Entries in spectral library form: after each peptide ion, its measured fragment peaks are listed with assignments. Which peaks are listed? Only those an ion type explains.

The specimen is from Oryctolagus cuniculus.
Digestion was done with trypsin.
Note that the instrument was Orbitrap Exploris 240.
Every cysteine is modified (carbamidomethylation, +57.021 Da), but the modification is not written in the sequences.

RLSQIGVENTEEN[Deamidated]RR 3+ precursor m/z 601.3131
• 112.087	16 imm. R-NH3
• 166.114	100 y2 2+
• 175.119	63 y1
• 216.098	8 internal SQ
• 223.627	51 y3 2+
• 288.148	16 y4 2+
• 314.193	9 y2-NH3
• 331.220	11 y2
• 403.193	8 y6 2+
• 428.237	14 y3-H2O
• 429.224	9 y3-NH3
• 460.217	15 y7 2+
• 485.284	30 b4
• 557.284	8 y4-H2O
• 558.260	8 y4-NH3
• 595.308	20 precursor-H2O 3+
• 595.637	44 precursor-NH3 3+
• 598.372	10 b5
• 638.366	9 b6-NH3
• 655.389	48 b6
• 726.462	19 a7
• 754.458	26 b7
• 766.870	8 y13 2+
• 814.412	11 b14 2+
• 814.900	11 y14-NH3 2+
• 823.418	16 y14 2+
• 855.508	10 a8
• 883.502	24 b8
• 902.401	9 y7-NH3
• 997.552	9 b9
• 1356.674	11 b12
• 1471.704	22 b13
Estimated probability: 99%

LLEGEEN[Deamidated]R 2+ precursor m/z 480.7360
• 112.087	13 imm. R-NH3
• 158.092	13 y1-NH3
• 175.119	74 y1
• 199.181	100 a2
• 227.176	21 b2
• 273.121	6 y2-NH3
• 290.146	18 y2
• 419.190	15 y3
• 548.229	6 y4
• 605.255	59 y5
• 716.287	27 y6-H2O
• 734.295	99 y6
• 847.383	28 y7
Estimated probability: 99%